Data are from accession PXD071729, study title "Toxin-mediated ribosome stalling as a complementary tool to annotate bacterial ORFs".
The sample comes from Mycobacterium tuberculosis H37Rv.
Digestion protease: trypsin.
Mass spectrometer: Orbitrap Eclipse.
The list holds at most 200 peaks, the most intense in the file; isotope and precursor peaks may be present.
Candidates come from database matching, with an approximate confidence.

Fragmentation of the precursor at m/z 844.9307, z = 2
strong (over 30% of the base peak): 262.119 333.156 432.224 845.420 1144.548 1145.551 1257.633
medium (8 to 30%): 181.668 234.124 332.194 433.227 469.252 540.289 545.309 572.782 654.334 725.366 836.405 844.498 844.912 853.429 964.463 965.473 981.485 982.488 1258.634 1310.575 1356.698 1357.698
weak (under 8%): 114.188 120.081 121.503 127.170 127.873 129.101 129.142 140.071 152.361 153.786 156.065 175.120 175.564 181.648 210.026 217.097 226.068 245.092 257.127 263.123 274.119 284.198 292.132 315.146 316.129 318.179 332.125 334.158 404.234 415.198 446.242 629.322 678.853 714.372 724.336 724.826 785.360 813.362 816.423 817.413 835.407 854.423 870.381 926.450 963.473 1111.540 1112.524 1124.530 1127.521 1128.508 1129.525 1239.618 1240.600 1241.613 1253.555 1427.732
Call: NFAVIYQQANAHGQK
Match confidence: 0.99
Alternative assignments: none
Elemental formula: C75H113N23O22
Theoretical neutral mass: 1687.8431 Da
Explained intensity: 76%
Backbone bonds with an ion: 11 of 14
Protein's organism: Mycobacterium tuberculosis
Precursor neutral mass: 1687.847 Da
Order not fixed by the main ion series: N1-F2, G13-K15
Peaks accounted for:
y3: 332.194
y4: 469.252
y5: 540.289
y6: 654.334
y7: 725.366
y8: 853.429
y9: 981.485
y10: 1144.548
y10 2+: 572.782
y11: 1257.633
y11 2+: 629.322
y12: 1356.698
y12 2+: 678.853
y13: 1427.732
y13 2+: 714.372
b2: 262.119
b3: 333.156
b4: 432.224
b5: 545.309
y1-H2O: 129.101
y9-NH3: 964.463
y10-NH3: 1127.521
y11-NH3: 1240.600
b2-NH3: 245.092
b3-H2O: 315.146
b3-NH3: 316.129
b4-NH3: 415.198
a2: 234.124
int(AVI): 284.198
int(FAV): 318.179
imm. F: 120.081
b2 M+1: 263.123
b3 M+1: 334.158
b4 M+1: 433.227
y9-NH3 M+1: 965.473
y9 M+1: 982.488
y10 M+1: 1145.551
y11-NH3 M+1: 1241.613
y11 M+1: 1258.634
y12 M+1: 1357.698